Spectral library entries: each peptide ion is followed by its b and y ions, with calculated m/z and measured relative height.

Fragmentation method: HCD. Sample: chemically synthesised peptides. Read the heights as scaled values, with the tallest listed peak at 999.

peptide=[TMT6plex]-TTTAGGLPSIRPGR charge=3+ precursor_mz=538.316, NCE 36
175.119 <150> y1
243.151 <10> y4(2+)
299.693 <50> y5(2+)
329.193 <230> y3
331.218 <50> b1
391.735 <500> y7(2+)
432.266 <50> b2
448.277 <30> y8(2+)
476.788 <30> y9(2+)
485.294 <20> y4
505.299 <80> y10(2+)
533.313 <140> b3
540.817 <70> y11(2+)
591.341 <100> y12(2+)
598.378 <20> y5
604.350 <80> b4
641.865 <210> y13(2+)
642.877 <120> b11(2+)
661.372 <110> b5
685.410 <50> y6
691.404 <30> b12(2+)
718.393 <999> b6
719.914 <130> b13(2+)
782.463 <310> y7
831.477 <330> b7
895.547 <10> y8
952.569 <10> y9
1009.590 <40> y10
1015.562 <20> b9
1080.627 <30> y11
1128.646 <20> b10
1181.675 <10> y12

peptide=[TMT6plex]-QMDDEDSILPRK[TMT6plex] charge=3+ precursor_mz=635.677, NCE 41
315.218 <185> y3(2+)
358.229 <742> b1
371.760 <128> y4(2+)
376.276 <942> y1
428.303 <43> y5(2+)
471.819 <999> y6(2+)
489.269 <271> b2
529.332 <114> y7(2+)
593.853 <243> y8(2+)
604.296 <542> b3
629.430 <257> y3
651.367 <214> y9(2+)
708.880 <29> y10(2+)
719.323 <771> b4
742.514 <114> y4
765.377 <29> b11(2+)
774.400 <285> y11(2+)
848.366 <271> b5
855.598 <57> y5
942.630 <200> y6
963.393 <871> b6
1050.425 <528> b7
1057.657 <71> y7
1163.509 <100> b8
1186.699 <57> y8
1276.593 <71> b9
1301.726 <57> y9
1373.646 <43> b10
1416.753 <57> y10
1547.794 <86> y11

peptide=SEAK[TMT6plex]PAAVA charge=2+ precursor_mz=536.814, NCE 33
189.123 <200> y2
217.082 <130> b2
260.160 <30> y3
288.119 <50> b3
323.192 <70> b4(2+)
371.718 <50> b5(2+)
407.237 <120> b6(2+)
428.250 <250> y5
442.756 <779> b7(2+)
492.290 <410> b8(2+)
645.377 <999> b4
785.508 <60> y6
813.467 <110> b6
856.545 <90> y7
884.504 <270> b7

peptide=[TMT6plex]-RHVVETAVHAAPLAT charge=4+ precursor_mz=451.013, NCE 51
120.066 <430> y1
191.103 <40> y2
262.169 <60> b2(2+)
311.703 <90> b3(2+)
361.237 <110> b4(2+)
386.271 <70> b1
425.758 <460> b5(2+)
476.282 <709> b6(2+)
511.801 <999> b7(2+)
523.330 <20> b2
561.335 <230> b8(2+)
622.399 <20> b3
721.467 <20> b4
850.510 <40> b5
951.557 <40> b6
1022.594 <110> b7
1121.663 <20> b8